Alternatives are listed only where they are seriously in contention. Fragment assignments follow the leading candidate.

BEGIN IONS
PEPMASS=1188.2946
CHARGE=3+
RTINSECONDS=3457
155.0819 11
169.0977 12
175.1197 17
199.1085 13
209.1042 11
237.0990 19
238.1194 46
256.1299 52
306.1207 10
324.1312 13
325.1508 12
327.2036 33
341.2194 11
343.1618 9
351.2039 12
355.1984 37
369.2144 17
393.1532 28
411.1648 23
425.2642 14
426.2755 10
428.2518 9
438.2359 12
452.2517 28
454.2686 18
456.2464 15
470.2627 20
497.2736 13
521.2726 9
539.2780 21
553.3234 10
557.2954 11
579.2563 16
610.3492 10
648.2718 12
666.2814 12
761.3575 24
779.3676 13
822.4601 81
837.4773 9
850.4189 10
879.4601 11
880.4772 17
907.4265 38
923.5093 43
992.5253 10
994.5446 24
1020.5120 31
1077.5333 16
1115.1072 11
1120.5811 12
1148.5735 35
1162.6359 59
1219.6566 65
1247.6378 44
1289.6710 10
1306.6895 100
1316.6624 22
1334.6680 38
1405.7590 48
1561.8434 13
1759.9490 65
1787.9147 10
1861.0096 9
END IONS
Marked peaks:
m/z 175.12: y1
m/z 425.26: y3
m/z 553.32: y4
m/z 822.46: y7
m/z 923.51: y8
m/z 994.54: y9
m/z 1162.64: y11
m/z 1219.66: y12
m/z 1306.69: y13
m/z 1405.76: y14
m/z 1561.84: y16
m/z 1759.95: y18
m/z 880.48: y18++
m/z 1861.01: y19
m/z 1115.11: y23++
m/z 237.10: b2
m/z 324.13: b3
m/z 411.16: b4
m/z 579.26: b6
m/z 666.28: b7
m/z 779.37: b8
m/z 907.43: b9
m/z 1020.51: b10
m/z 1077.53: b11
m/z 1148.57: b12
m/z 1247.64: b13
m/z 1334.67: b14
m/z 1289.67: y13-NH3
m/z 306.12: b3-H2O
m/z 393.15: b4-H2O
m/z 648.27: b7-H2O
m/z 761.36: b8-H2O
m/z 1316.66: b14-H2O
m/z 1120.58: b24-NH3++
m/z 209.10: a2
m/z 992.53: a10
m/z 155.08: int. PG
m/z 169.10: int. PA
m/z 199.11: int. TP
m/z 238.12: int. SPA-H2O
m/z 256.13: int. SPA
m/z 341.22: int. LGAV
m/z 343.16: int. SSPA
m/z 355.20: int. AVSP
m/z 369.21: int. PASL
m/z 438.24: int. PAATP
m/z 454.27: int. PTGVV
m/z 470.26: int. PGTLT
m/z 497.27: int. PASLQ
Candidates:
#1 [Formyl]-AHSSPASLQLGAVSPGTLTPTGVVSGPAATPTAQHLR | 75%
#2 AHS[Formyl]SPASLQLGAVSPGTLTPTGVVSGPAATPTAQHLR | 10%
Protein match: Transcriptional coactivator YAP1 (YAP1, P46937)
Position in protein: 125-161
Organism: Homo sapiens

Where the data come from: Sampled organism(s): Homo sapiens. Conditions of this sample: strain: HEK293T; material: cells; genotype: Flag-YAP with HA-TAK1 kinase-dead overexpression; extract: anti-Flag immunoprecipitate (YAP). Enzyme: trypsin. Instrument = LTQ Orbitrap Elite; fragmentation = HCD.